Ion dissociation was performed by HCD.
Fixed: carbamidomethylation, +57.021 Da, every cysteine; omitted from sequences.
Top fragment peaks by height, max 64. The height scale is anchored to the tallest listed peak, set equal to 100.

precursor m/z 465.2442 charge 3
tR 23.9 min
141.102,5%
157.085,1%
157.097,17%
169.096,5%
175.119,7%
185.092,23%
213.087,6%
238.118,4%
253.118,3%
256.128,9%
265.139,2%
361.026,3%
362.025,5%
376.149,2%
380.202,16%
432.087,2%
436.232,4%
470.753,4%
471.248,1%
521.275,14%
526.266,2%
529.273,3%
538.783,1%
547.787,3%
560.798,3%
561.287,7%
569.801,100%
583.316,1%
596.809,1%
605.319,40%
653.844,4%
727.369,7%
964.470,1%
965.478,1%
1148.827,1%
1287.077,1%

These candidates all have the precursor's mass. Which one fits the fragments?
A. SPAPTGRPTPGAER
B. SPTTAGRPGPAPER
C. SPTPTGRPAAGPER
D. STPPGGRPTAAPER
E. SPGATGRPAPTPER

Answer: A (SPAPTGRPTPGAER).

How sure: near certain
Fragment assignments: 141.102 [int. PA-CO], 157.097 [a(2)], 169.096 [int. PA], 175.119 [y(1)], 185.092 [b(2)], 238.118 [b(3)-H2O], 256.128 [b(3)], 265.139 [y(5)++], 380.202 [y(11)+++], 436.232 [y(13)+++], 470.753 [y(9)++], 521.275 [y(10)++], 529.273 [y(5)], 560.798 [y(11)-H2O++], 561.287 [y(11)-NH3++], 569.801 [y(11)++], 596.809 [y(12)-NH3++], 605.319 [y(12)++], 653.844 [y(13)++], 727.369 [y(7)]